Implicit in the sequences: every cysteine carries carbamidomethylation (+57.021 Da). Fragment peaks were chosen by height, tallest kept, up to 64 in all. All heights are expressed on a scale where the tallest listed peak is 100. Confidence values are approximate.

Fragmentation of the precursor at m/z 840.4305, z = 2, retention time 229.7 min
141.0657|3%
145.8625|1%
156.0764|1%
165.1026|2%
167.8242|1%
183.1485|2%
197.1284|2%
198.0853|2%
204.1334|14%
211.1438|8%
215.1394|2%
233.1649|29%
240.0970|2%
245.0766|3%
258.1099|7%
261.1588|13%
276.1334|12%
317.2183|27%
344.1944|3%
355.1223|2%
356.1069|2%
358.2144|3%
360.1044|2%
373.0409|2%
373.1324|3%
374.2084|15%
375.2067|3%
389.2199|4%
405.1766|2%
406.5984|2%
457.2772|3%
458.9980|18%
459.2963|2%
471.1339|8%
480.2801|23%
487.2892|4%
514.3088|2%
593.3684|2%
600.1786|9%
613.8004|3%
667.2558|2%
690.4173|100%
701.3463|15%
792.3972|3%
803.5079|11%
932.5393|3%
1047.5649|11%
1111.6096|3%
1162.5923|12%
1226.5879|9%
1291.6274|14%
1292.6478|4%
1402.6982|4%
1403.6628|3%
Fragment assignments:
y2 +KG	204.1334
y3 +L	317.2183
y4 +Y	480.2801
y5 +L	593.3684
y6 +P	690.4173
y7 +I	803.5079
y8 +E	932.5393
y9 +D	1047.5649
y10 +D	1162.5923
y11 +E	1291.6274
b2 +LF	261.1588
b3 +Q	389.2199
y12-H2O++	701.3463
a2	233.1649
int IP-CO	183.1485
int IP	211.1438
int QE-H2O	240.0970
int ED	245.0766
int QE	258.1099
int FQ	276.1334
int QED-H2O	355.1223
int EDD	360.1044
int QED	373.1324
int PLY	374.2084
int FQE	405.1766
int IPLY	487.2892
Call: LFQEDDEIPLYLKG, firm
From protein: Cytochrome c oxidase subunit 7A2, mitochondrial (COX7A2, P14406)
Protein's organism: Homo sapiens
Neutral mass: 1678.846 Da

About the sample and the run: Origin (species): Homo sapiens. SILAC arginine labelling, urea lysis, 1:1 mixing, Lys-C and trypsin digestion, HILIC peptide fractionation, nano reversed-phase C18 50 cm column LC-MS/MS on a Q Exactive, Top10 data-dependent acquisition. Experimental condition: strain: U2OS; material: whole cell lysate; method: SILAC (light vs heavy arginine), Q Exactive Top10 DDA. Ions fragmented via HCD.